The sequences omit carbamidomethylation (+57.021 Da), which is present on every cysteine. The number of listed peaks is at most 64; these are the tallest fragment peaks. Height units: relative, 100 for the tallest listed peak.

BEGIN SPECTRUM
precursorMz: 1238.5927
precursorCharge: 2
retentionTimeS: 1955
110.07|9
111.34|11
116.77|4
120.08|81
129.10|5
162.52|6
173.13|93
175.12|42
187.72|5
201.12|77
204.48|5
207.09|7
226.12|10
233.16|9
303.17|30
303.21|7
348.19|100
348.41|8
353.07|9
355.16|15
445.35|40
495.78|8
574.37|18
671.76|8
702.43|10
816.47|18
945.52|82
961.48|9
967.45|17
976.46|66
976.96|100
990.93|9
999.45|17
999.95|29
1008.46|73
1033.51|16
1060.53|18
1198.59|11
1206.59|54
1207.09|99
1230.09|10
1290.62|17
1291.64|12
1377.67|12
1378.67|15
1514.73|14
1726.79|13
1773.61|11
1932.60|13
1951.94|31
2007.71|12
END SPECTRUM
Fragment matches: y1 at 175.12, y2 at 303.21, y5 at 574.37, y6 at 702.43, y7 at 816.47, y8 at 945.52, y9 at 1060.53, y11 at 1290.62, y12 at 1377.67, y13 at 1514.73, y17++ at 1008.46, b2 at 201.12, b3 at 348.19, y17-CH4SO++ at 976.46, y17-H2O++ at 999.45, y17-NH3++ at 999.95, a2 at 173.13, precursor-CH4SO++ at 1206.59, precursor-NH3++ at 1230.09, internal PQ at 226.12, internal PQE at 355.16, imm(H) at 110.07, imm(F) at 120.08, y17-CH4SO++ isotope at 976.96, precursor-CH4SO++ isotope at 1207.09, y12 isotope at 1378.67
First choice: SIFIPQEM(+15.99)HSTEDENQGTIKR (prob. 99%)
Modified residues: oxidation on M8 | Chemical formula: C104H166N30O38S | Mass error: +0.3 ppm | Cleavages seen: 13 of 20 | Protein: Mitogen-activated protein kinase kinase kinase kinase 3 (MAP4K3, Q8IVH8) | Order taken from the database: S1-I2, P5-M8, T11-E12, G17-I19

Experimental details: This one is from Homo sapiens. Proteins were subjected to digestion with trypsin. The experiment used HCD for fragmentation.